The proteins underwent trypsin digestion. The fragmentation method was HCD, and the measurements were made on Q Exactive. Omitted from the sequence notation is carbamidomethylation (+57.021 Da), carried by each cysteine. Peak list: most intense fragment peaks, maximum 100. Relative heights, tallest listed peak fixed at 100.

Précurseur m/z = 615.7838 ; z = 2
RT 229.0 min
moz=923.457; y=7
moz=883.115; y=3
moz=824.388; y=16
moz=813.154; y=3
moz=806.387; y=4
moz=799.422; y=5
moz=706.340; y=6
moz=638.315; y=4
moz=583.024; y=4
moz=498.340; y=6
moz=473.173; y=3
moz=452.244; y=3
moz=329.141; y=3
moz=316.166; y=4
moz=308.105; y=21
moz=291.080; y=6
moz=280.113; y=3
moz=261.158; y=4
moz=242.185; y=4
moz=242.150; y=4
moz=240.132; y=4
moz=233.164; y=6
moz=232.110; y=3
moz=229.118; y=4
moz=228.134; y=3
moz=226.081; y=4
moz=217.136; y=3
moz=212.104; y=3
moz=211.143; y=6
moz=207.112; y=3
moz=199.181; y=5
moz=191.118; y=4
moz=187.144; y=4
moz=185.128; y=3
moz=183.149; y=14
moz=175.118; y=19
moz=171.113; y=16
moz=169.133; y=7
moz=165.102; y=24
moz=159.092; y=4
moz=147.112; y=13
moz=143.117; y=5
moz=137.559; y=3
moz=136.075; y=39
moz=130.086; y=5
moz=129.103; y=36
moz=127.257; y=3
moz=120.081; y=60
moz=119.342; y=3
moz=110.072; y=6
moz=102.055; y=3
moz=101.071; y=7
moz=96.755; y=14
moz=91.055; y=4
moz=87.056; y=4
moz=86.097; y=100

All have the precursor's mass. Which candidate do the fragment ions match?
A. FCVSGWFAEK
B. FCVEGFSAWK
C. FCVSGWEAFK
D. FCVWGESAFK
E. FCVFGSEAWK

Option: D; peptide: FCVWGESAFK. Matched b and y ions: 4 for A, 4 for B, 4 for C, 6 for D and 4 for E.

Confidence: confident, 99%
Marked peaks: 102.06 = imm E | 120.08 = imm F | 129.10 = y1-H2O+ | 130.09 = y1-NH3+ | 147.11 = y1+ | 159.09 = imm W | 280.11 = a2+ | 308.11 = b2+ | 452.24 = y4+ | 638.32 = y6+ | 806.39 = y7-H2O+ | 824.39 = y7+ | 923.46 = y8+